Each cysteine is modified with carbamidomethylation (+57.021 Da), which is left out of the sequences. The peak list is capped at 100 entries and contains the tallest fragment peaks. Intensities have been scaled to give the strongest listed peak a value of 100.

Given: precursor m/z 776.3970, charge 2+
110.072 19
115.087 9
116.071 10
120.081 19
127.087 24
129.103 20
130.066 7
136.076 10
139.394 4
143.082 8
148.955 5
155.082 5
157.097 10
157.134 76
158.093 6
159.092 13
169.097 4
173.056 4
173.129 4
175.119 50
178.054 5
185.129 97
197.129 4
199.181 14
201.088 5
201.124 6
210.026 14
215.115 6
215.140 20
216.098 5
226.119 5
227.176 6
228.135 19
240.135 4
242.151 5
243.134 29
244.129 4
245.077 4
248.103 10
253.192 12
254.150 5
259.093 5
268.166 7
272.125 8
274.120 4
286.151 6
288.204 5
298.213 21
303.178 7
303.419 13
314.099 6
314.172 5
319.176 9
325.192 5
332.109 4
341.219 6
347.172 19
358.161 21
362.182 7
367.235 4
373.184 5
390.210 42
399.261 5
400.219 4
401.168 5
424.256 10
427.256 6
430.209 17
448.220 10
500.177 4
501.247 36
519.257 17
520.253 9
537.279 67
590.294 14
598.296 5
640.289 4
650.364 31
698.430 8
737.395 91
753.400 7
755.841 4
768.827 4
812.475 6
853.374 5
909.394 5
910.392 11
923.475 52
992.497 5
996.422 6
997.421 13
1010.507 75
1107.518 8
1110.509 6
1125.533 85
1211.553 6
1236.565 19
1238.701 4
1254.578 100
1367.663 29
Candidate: ALIEDSWSIFSQR 99%
Molecular formula: C70H106N18O22; Theoretical neutral mass: 1550.7729 Da; Source protein: Glucose-6-phosphate 1-dehydrogenase (zwf, A0A0S4KSH0); Precursor neutral mass: 1550.779 Da; Stretches of unproven order: A1-L2
Annotated peaks: 175.119 is y1; 303.178 is y2; 390.210 is y3; 537.279 is y4; 650.364 is y5; 737.395 is y6; 923.475 is y7; 1010.507 is y8; 1125.533 is y9; 1254.578 is y10; 1367.663 is y11; 185.129 is b2; 298.213 is b3; 427.256 is b4; 158.093 is y1-NH3; 286.151 is y2-NH3; 373.184 is y3-NH3; 520.253 is y4-NH3; 992.497 is y8-H2O; 1107.518 is y9-H2O; 1236.565 is y10-H2O; 157.134 is a2; 399.261 is a4; 173.129 is int. SI-CO; 199.181 is int. LI-CO; 201.124 is int. SI; 215.140 is int. IE-CO; 216.098 is int. SQ; 227.176 is int. LI; 243.134 is int. IE; 245.077 is int. ED; 274.120 is int. SW; 314.099 is int. EDS-H2O; 332.109 is int. EDS; 358.161 is int. IED; 120.081 is imm F; 159.092 is imm W

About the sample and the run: Origin (species): Candidatus Nitrospira inopinata. The digestion used trypsin. Precursors were fragmented using HCD; instrument: Q Exactive HF.